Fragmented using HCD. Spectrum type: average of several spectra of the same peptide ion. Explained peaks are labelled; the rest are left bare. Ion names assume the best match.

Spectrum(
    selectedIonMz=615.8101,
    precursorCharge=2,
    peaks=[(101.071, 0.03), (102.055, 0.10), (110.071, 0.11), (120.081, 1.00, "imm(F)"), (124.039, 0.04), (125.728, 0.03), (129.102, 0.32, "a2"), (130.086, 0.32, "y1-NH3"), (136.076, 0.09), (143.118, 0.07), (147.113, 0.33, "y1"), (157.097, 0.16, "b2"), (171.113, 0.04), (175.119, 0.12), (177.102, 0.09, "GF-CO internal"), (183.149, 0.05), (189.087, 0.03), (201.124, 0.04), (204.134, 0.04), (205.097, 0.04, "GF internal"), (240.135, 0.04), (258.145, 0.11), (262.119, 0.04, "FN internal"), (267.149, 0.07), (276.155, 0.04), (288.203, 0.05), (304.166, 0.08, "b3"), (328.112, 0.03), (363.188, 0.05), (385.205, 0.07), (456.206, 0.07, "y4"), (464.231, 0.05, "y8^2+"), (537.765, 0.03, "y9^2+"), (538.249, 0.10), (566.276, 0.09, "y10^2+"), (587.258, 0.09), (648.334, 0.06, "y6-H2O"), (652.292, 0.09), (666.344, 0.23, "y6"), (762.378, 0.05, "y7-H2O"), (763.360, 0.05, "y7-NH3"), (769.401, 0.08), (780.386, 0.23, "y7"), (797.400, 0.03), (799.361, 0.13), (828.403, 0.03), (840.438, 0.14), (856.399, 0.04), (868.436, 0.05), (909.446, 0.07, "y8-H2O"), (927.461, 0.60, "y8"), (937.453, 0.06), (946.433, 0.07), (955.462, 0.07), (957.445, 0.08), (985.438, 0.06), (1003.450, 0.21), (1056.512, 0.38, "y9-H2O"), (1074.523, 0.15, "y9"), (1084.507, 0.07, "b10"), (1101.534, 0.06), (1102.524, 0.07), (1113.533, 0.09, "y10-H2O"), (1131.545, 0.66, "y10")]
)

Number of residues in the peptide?
11 residues.

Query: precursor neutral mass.
1229.606 Da [(m/z − 1.00728) × 2].

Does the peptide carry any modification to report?
Yes, it carries a sodium ion in place of a proton on E10.

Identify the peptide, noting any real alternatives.
VGFFNPIASEK, carrying a sodium ion in place of a proton (+21.982 Da) at an undetermined site 0.99

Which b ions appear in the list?
b2, b3 and b10.